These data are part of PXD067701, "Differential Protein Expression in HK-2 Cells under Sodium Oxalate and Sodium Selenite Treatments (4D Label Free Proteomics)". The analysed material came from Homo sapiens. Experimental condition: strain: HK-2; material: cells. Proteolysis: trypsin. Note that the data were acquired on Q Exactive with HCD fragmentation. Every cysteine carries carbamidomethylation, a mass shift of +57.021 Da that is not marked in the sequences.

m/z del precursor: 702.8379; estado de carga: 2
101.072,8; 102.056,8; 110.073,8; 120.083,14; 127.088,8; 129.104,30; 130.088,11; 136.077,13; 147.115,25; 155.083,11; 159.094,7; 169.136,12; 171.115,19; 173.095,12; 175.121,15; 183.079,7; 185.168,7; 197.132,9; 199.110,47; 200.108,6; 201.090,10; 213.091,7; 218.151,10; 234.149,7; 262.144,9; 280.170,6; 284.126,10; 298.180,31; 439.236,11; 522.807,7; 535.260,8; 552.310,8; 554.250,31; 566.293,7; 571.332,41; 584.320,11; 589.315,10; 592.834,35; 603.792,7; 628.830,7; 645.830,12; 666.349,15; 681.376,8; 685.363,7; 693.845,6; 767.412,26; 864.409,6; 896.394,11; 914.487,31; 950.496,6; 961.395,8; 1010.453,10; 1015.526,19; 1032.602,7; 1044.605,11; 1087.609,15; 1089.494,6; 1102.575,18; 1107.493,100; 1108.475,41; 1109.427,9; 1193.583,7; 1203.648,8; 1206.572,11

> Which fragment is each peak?
102.06 imm(E)
129.10 y1-H2O
130.09 y1-NH3
147.12 y1
159.09 imm(W)
171.12 a2
199.11 b2
262.14 y2
280.17 b3-H2O
298.18 b3
535.26 y4
554.25 y9^2+
896.39 y7
1107.49 y9
1206.57 y10

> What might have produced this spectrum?
TPVPNTEMSWDK
Certainty: 99%

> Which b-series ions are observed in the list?
b2 and b3.

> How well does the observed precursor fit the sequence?
m/z calculated: 702.8268. Resulting error: +15.7 ppm.